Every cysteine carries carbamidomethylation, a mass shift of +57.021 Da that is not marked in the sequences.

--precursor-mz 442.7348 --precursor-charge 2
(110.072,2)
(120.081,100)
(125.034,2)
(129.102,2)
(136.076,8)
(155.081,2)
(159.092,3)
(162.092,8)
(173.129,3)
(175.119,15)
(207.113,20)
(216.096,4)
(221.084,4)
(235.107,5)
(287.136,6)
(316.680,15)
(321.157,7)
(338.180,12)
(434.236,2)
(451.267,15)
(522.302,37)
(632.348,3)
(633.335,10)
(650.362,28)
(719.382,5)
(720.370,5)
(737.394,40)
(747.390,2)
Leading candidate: FSQAIYR
Chance of being right: 0.99
Molecular formula: C41H61N11O11 | Backbone bonds with an ion: 6 of 6 | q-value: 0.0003 | Protein: Cadherin-16 (CDH16, O75309) | Protein's organism: Homo sapiens | Measured neutral mass: 883.455 Da
Matched peaks:
(110.072,2) = none
(120.081,100) = F immonium
(125.034,2) = none
(129.102,2) = none
(136.076,8) = Y immonium
(155.081,2) = none
(159.092,3) = none
(162.092,8) = none
(173.129,3) = none
(175.119,15) = y1+
(207.113,20) = a2+
(216.096,4) = int SQ
(221.084,4) = none
(235.107,5) = b2+
(287.136,6) = int SQA
(316.680,15) = none
(321.157,7) = y2-NH3+
(338.180,12) = y2+
(434.236,2) = y3-NH3+
(451.267,15) = y3+
(522.302,37) = y4+
(632.348,3) = none
(633.335,10) = y5-NH3+
(650.362,28) = y5+
(719.382,5) = y6-H2O+
(720.370,5) = y6-NH3+
(737.394,40) = y6+
(747.390,2) = none

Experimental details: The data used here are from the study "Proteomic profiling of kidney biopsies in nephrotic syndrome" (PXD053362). Biological source: Homo sapiens. Conditions of this sample: material: laser-microdissected kidney biopsy tissue (FFPE); clinical group: idiopathic nephrotic syndrome. Peptides were produced with trypsin as the protease. Run on Orbitrap Exploris 480, fragmented with HCD.